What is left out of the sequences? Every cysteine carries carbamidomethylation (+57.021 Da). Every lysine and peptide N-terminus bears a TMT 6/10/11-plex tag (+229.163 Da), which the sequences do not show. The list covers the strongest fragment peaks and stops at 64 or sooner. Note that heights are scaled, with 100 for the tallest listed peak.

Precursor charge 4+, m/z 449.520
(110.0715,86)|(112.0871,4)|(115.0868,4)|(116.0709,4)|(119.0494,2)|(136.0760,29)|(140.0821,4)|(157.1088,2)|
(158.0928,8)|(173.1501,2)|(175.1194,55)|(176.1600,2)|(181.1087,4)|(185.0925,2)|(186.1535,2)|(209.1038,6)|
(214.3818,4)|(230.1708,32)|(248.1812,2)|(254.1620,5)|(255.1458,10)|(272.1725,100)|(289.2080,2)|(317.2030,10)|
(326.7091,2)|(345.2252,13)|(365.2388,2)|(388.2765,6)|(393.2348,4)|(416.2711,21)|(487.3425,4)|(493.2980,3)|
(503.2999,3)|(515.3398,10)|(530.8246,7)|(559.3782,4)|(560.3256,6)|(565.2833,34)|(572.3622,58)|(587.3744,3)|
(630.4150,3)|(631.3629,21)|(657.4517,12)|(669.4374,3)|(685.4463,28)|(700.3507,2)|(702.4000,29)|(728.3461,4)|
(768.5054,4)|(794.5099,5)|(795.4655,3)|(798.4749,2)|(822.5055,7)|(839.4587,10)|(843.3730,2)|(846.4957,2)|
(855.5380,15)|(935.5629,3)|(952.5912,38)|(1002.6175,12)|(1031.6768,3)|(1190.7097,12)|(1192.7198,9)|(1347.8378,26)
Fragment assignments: y1 +R = 175.12 | y2 +P = 272.17 | b1 +S = 317.20 | b2 +V = 416.27 | b3 +V = 515.34 | b4 +G = 572.36 | b5 +L = 685.45 | b6 +H = 822.51 | y1-18 = 157.11 | y1-17 = 158.09 | y2-18 = 254.16 | y2-17 = 255.15 | a1 = 289.21 | a2 = 388.28 | a3 = 487.34 | a5 = 657.45 | a6 = 794.51 | internal HA-28 = 181.11 | internal HA = 209.10 | internal SKD = 560.33 | internal AASK = 587.37 | internal ASKD = 631.36 | H immonium = 110.07 | R-17 immonium = 112.09 | tag ion = 230.17
Best hit: SVVGLHAASKDPR [secure]
PTMs: only the fixed ones
Elemental formula: C73[13C]8H137N21[15N]2O22
Monoisotopic mass: 1794.0518 Da
Intensity explained: 62%
Backbone bonds with an ion: 8 of 12
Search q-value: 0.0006
Measured neutral mass: 1794.051 Da

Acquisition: Sample species: Homo sapiens. Sample conditions: strain: iPSC line with NKX2-1 GFP and SFTPC tdTomato reporters; material: iPSC-derived alveolar epithelial type 2 cells; genotype: doxycycline-inducible KRAS G12D in AAVS1; extract: whole proteome; tmt mix: doxycycline vs vehicle. Digestion of the proteins employed trypsin. For these measurements the instrument was Q Exactive HF-X. The peak lists were processed by MaxQuant, which moves fragments of known charge to their 1+ m/z.